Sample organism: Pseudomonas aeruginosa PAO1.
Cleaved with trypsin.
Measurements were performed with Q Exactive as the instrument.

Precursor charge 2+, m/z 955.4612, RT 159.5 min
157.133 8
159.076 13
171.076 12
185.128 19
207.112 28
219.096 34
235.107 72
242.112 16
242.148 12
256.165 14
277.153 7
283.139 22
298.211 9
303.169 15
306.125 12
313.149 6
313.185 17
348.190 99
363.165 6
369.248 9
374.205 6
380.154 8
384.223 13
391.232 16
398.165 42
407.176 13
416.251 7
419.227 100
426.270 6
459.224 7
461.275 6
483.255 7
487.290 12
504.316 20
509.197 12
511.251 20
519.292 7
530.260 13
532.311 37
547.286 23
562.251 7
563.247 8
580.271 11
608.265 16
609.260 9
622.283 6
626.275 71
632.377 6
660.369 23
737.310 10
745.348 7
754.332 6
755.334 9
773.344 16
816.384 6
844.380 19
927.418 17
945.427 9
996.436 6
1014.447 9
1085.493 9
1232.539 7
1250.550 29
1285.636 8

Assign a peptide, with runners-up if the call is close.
{"AYIALQPGQDLDFATSAE": "almost certain"}

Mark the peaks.
* 219.096 = y(2)
* 306.125 = y(3)
* 407.176 = y(4)
* 1250.550 = y(12)
* 235.107 = b(2)
* 348.190 = b(3)
* 419.227 = b(4)
* 532.311 = b(5)
* 660.369 = b(6)
* 1285.636 = b(12)
* 1232.539 = y(12)-H2O
* 207.112 = a(2)
* 391.232 = a(4)
* 504.316 = a(5)
* 632.377 = a(6)
* 157.133 = internal IA-CO
* 159.076 = internal SA
* 185.128 = internal IA
* 242.148 = internal LQ
* 277.153 = internal YI
* 283.139 = internal QPG
* 298.211 = internal IAL
* 313.185 = internal ALQ
* 398.165 = internal PGQD
* 426.270 = internal IALQ
* 461.275 = internal YIAL
* 511.251 = internal PGQDL
* 626.275 = internal PGQDLD

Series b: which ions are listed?
b2, b3, b4, b5, b6 and b12.

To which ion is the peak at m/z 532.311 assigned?
m/z 532.311 = b(5); the first 5 residues (AYIAL), charge 1+.